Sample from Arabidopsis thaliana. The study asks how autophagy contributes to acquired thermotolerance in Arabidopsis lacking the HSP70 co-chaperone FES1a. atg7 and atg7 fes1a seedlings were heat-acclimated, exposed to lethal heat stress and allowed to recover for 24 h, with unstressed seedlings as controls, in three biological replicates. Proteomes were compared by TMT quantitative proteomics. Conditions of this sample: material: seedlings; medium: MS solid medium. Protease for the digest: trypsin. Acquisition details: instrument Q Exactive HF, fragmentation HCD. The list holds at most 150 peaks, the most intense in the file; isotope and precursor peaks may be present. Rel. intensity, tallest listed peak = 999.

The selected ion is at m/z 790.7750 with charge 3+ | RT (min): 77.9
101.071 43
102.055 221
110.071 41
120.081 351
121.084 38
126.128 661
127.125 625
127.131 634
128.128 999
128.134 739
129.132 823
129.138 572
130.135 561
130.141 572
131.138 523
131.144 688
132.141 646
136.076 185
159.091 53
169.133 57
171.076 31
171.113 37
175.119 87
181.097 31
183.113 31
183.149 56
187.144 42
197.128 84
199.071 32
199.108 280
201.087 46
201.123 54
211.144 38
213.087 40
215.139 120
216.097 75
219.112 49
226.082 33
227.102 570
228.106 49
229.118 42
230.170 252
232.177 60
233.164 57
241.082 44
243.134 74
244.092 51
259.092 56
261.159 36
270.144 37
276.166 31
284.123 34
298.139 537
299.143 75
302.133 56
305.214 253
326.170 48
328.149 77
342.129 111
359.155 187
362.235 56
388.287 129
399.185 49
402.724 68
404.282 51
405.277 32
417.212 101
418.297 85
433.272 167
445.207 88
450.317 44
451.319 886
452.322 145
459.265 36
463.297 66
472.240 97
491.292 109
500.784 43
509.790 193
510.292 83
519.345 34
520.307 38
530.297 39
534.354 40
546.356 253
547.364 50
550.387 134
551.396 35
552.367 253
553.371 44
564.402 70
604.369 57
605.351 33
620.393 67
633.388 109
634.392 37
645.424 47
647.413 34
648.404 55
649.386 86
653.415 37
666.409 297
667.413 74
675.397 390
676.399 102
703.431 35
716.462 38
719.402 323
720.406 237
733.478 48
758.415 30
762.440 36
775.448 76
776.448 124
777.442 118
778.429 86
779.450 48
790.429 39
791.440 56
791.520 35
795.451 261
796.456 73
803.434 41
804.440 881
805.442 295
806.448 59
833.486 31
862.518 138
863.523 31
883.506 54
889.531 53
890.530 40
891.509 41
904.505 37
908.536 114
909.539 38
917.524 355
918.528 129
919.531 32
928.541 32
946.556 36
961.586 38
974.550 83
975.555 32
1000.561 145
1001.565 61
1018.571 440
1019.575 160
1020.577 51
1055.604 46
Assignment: [TMTpro]-GALEEITPEAFLENTK[TMTpro]
Est. probability: 99%
Molecular formula: C94[13C]14H174N20[15N]4O34
Precursor error: +2.4 ppm
Cleavages seen: 13 of 15
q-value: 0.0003
Observed mass: 2369.303 Da
Residues whose order the peaks leave open: P8-A10
What each peak is:
451.32  y1
552.37  y2
666.41  y3
795.45  y4
908.54  y5
1055.60  y6
362.24  b1
433.27  b2
546.36  b3
675.40  b4
804.44  b5
917.52  b6
1018.57  b7
534.35  y2-H2O
648.40  y3-H2O
649.39  y3-NH3
777.44  y4-H2O
778.43  y4-NH3
891.51  y5-NH3
1000.56  b7-H2O
405.28  a2
776.45  a5
889.53  a6
171.11  internal TP-CO
181.10  internal TP-H2O
187.14  internal IT-CO
197.13  internal IT-H2O
199.11  internal TP
201.09  internal EA
215.14  internal IT
216.10  internal NT
219.11  internal AF
226.08  internal EN-H2O
227.10  internal PE
233.16  internal FL-CO
241.08  internal EE-H2O
243.13  internal LE
244.09  internal EN
259.09  internal EE
261.16  internal FL
298.14  internal PEA
328.15  internal TPE
399.19  internal TPEA
445.21  internal PEAF
102.06  immonium E
120.08  immonium F
305.21  cleaved tag
126.13  reporter
127.13  reporter
127.13  reporter
128.13  reporter
128.13  reporter
129.13  reporter
129.14  reporter
130.14  reporter
130.14  reporter
131.14  reporter
131.14  reporter
132.14  reporter
121.08  immonium F isotope
228.11  internal PE isotope
299.14  internal PEA isotope
452.32  y1 isotope
547.36  b3 isotope
553.37  y2 isotope
667.41  y3 isotope
676.40  b4 isotope
796.46  y4 isotope
805.44  b5 isotope
806.45  b5 2nd isotope
890.53  a6 isotope
909.54  y5 isotope
918.53  b6 isotope
919.53  b6 2nd isotope
1001.57  b7-H2O isotope
1019.58  b7 isotope
1020.58  b7 2nd isotope